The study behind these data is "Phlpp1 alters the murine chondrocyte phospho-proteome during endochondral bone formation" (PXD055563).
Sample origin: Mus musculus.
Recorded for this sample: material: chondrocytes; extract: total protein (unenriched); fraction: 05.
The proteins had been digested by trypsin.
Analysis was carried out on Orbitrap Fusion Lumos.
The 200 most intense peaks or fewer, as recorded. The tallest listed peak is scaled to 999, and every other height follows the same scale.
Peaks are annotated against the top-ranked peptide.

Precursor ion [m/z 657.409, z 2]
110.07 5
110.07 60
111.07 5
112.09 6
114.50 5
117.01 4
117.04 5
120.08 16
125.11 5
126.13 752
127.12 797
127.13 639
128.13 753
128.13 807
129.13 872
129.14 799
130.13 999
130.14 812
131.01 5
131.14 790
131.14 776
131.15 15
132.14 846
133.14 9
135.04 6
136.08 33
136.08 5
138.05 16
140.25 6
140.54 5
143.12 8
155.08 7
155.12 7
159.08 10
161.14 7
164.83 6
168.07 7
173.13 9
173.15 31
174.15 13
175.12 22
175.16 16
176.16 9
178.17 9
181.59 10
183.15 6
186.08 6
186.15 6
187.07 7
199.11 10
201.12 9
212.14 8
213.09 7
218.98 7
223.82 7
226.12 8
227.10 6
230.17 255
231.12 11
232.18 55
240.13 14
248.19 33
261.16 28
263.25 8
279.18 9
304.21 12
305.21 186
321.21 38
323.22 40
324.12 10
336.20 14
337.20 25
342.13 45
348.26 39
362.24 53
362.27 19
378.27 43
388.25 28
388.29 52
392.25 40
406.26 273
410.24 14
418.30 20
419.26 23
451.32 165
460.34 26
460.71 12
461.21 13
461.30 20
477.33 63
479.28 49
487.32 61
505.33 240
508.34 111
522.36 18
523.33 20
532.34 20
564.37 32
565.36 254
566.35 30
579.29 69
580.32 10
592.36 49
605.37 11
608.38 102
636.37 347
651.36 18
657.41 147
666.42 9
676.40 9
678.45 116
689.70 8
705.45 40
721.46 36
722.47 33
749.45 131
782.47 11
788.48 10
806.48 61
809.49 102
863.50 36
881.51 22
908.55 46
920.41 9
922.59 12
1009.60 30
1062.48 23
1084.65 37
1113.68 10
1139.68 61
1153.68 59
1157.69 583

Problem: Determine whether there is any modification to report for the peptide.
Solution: Yes, the following: a TMTpro tag on the N-terminus and a TMTpro tag on K7.

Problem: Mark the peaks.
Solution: 451.32 is y1 +K[+304.2071]; 508.34 is y2 +G; 565.36 is y3 +G; 678.45 is y4 +I; 809.49 is y5 +M; 908.55 is y6 +V; 406.26 is b1 +[+304.2071]-T; 505.33 is b2 +V; 636.37 is b3 +M; 749.45 is b4 +I; 806.48 is b5 +G; 863.50 is b6 +G; 487.32 is b2-H2O; 378.27 is a1; 477.33 is a2; 608.38 is a3; 721.46 is a4; 657.41 is p^2; 231.12 is int. VM; 305.21 is tag ion; 126.13 is tag reporter; 127.12 is tag reporter; 127.13 is tag reporter; 128.13 is tag reporter; 128.13 is tag reporter; 129.13 is tag reporter; 129.14 is tag reporter; 130.13 is tag reporter; 130.14 is tag reporter; 131.14 is tag reporter; 131.14 is tag reporter; 131.15 is tag reporter; 132.14 is tag reporter; 133.14 is tag reporter

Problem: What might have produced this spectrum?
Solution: [+304.2071]-TVMIGGK[+304.2071]
Est. probability: 99%
Alternative assignments: none

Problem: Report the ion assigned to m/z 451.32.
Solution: Peak at m/z 451.32, assigned y1: the last residue (K), charge 1+.

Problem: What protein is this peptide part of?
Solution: Glycogen phosphorylase, brain form (Pygb, Q8CI94), residues 603 to 609 (shared; other genes: 1).

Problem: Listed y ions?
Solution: y1, y2, y3, y4, y5 and y6.